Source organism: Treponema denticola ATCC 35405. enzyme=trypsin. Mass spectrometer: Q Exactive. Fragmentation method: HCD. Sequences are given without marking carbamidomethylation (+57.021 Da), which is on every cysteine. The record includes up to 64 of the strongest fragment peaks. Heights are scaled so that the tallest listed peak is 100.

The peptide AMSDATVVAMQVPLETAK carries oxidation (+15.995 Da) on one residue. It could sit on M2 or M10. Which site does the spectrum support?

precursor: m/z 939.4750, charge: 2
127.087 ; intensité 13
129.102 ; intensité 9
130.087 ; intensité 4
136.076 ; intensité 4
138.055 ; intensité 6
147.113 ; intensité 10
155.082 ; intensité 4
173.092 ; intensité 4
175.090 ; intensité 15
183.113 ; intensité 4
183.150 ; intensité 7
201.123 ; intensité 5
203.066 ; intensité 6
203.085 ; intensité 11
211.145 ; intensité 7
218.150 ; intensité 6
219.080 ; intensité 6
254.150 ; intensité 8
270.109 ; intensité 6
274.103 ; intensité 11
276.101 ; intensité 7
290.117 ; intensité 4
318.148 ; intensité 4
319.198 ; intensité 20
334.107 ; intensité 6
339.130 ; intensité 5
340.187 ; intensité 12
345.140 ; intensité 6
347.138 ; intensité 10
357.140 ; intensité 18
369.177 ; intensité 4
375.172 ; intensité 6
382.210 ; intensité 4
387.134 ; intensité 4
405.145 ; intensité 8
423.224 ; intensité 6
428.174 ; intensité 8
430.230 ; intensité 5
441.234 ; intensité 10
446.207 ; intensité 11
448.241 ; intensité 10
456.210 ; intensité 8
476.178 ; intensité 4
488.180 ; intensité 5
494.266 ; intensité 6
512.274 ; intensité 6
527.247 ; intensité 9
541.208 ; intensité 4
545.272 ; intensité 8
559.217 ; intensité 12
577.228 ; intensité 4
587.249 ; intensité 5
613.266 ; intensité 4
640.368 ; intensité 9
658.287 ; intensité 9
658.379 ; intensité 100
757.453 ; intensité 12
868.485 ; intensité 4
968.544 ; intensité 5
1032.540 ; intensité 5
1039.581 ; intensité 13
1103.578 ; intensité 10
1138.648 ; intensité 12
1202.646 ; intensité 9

ion(s): b2 at 203.085, y10 at 1103.578 and y11 at 1202.646 | fits: M10 | does not fit: M2. Position of the modification: M10. Written out: AMSDATVVAM[Oxidation]QVPLETAK.

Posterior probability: 0.99
Matched peaks:
* 147.113 = y1
* 218.150 = y2
* 319.198 = y3
* 448.241 = y4
* 658.379 = y6
* 757.453 = y7
* 1032.540 = y9
* 1103.578 = y10
* 1202.646 = y11
* 203.085 = b2
* 290.117 = b3
* 405.145 = b4
* 476.178 = b5
* 577.228 = b6
* 129.102 = y1-H2O
* 130.087 = y1-NH3
* 201.123 = y2-NH3
* 430.230 = y4-H2O
* 640.368 = y6-H2O
* 868.485 = y8-NH3
* 968.544 = y9-CH4SO
* 1039.581 = y10-CH4SO
* 1138.648 = y11-CH4SO
* 387.134 = b4-H2O
* 559.217 = b6-H2O
* 658.287 = b7-H2O
* 175.090 = a2
* 155.082 = int(AT-H2O)
* 173.092 = int(AT)
* 183.150 = int(PL-CO)
* 203.066 = int(SD)
* 211.145 = int(PL)
* 219.080 = int(MS)
* 274.103 = int(SDA)
* 276.101 = int(M[Oxidation]Q)
* 318.148 = int(VAM[Oxidation])
* 334.107 = int(MSD)
* 340.187 = int(PLE)
* 347.138 = int(AM[Oxidation]Q)
* 375.172 = int(M[Oxidation]QV)
* 441.234 = int(PLET)
* 446.207 = int(VAM[Oxidation]Q)
* 512.274 = int(PLETA)